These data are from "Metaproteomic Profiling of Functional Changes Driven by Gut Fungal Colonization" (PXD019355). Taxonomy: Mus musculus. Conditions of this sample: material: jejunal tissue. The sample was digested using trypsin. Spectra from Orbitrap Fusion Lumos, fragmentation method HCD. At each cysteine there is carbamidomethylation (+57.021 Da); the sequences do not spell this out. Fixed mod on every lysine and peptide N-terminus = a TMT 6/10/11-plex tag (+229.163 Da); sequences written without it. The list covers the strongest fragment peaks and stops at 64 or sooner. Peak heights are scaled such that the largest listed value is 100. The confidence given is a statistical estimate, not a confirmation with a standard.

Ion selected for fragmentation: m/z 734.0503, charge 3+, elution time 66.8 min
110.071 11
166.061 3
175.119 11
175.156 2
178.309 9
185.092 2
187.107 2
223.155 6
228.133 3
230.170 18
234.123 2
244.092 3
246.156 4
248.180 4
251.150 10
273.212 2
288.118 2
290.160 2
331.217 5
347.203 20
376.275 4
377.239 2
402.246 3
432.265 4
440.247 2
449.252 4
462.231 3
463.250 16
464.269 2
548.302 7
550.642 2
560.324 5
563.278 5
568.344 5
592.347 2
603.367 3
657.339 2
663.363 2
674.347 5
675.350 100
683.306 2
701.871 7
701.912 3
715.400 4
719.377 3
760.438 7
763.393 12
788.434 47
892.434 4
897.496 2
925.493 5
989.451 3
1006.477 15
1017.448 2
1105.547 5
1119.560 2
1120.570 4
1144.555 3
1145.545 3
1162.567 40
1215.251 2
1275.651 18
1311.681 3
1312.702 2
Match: TTQDIHLGVNESLTDTAR (confidence 0.99)
Theoretical neutral mass: 2199.1334 Da
Mass error: -2.0 ppm
Intensity explained: 80%
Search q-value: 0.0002
From protein: Ornithine transcarbamylase, mitochondrial (Otc, P11725)
Protein positions: 112-129
Taxon: Mus musculus
Precursor neutral mass: 2199.129 Da
Cleavage: one end was not made by the enzyme
Order not fixed by the main ion series: S12-L13
Annotated peaks:
110.071	immonium H
175.119	y1
223.155	IH-28 internal
230.170	cleaved tag
244.092	QD internal
246.156	y2
251.150	IH internal
288.118	DTA internal
331.217	b1
347.203	y3
432.265	b2
462.231	y4
463.250	b6^2
548.302	b8^2
560.324	b3
563.278	y5
657.339	b4-18
675.350	b4
719.377	b11^2
760.438	a5
763.393	y7
788.434	b5
892.434	y8
897.496	a6
925.493	b6
989.451	y9-17
1006.477	y9
1105.547	y10
1144.555	y11-18
1145.545	y11-17
1162.567	y11
1275.651	y12